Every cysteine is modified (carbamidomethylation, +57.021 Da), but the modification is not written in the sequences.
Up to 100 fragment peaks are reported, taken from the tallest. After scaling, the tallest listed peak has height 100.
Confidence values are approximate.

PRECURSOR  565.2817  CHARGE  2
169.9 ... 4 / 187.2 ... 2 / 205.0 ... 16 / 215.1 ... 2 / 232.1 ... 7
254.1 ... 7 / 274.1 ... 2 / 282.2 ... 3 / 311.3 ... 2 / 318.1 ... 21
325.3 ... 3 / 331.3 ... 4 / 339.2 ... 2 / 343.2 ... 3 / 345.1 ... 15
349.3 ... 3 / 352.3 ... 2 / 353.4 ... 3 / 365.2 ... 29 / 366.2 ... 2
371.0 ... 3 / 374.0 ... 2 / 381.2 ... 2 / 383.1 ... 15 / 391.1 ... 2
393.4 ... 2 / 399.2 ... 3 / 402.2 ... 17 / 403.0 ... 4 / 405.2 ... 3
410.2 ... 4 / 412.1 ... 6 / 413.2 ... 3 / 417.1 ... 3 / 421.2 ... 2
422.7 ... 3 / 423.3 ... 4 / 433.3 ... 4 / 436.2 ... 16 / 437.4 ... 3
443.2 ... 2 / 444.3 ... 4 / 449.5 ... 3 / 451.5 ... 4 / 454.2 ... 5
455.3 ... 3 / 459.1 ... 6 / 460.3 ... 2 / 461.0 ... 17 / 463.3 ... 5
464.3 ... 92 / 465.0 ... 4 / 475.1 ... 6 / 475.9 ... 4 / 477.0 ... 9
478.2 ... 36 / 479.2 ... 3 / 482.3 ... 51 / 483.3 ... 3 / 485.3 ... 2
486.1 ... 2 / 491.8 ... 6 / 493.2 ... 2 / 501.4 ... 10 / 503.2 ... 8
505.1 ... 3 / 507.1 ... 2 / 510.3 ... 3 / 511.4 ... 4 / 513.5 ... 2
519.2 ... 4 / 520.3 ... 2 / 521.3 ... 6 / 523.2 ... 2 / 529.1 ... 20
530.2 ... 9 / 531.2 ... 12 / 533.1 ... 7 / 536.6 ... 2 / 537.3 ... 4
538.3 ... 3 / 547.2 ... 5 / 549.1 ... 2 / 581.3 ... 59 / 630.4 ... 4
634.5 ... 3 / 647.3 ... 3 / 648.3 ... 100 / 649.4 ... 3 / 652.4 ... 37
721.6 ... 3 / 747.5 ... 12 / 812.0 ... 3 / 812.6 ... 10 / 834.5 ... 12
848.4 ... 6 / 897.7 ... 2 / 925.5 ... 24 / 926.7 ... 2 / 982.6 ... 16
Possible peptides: {"(pyro)-QGLTVVACIGE": 0.99}
Mods: cyclisation to pyroglutamate on the N-terminus; Monoisotopic mass: 1128.5485 Da; Error: +0.3 ppm; Matched intensity: 60%; From protein: Triosephosphate isomerase (tpi1, P07669); Species: Schizosaccharomyces pombe; Measured neutral mass: 1128.549 Da; Order taken from the database: Q1-L3
Identified fragments: 205.0: y(2), 254.1: a(3), 282.2: b(3), 318.1: y(3), 365.2: b(4)-18, 383.1: b(4), 464.3: b(5)-18, 478.2: y(4), 479.2: y(4)+i, 482.3: b(5), 483.3: b(5)+i, 531.2: y(5)-18, 581.3: b(6), 648.3: y(6), 649.4: y(6)+i, 652.4: b(7), 747.5: y(7), 812.6: b(8), 848.4: y(8), 925.5: b(9), 982.6: b(10)

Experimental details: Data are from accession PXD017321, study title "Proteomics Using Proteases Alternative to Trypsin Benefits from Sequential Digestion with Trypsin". Origin (species): Schizosaccharomyces pombe OY26. Recorded for this sample: strain: oy26; material: whole cell lysate; extract: in-gel digest with GluC. Digestion was done with Glu-C. Tandem mass spectra were obtained on LTQ Orbitrap Elite by means of CID fragmentation. Fragment m/z values are accurate only to about 0.5.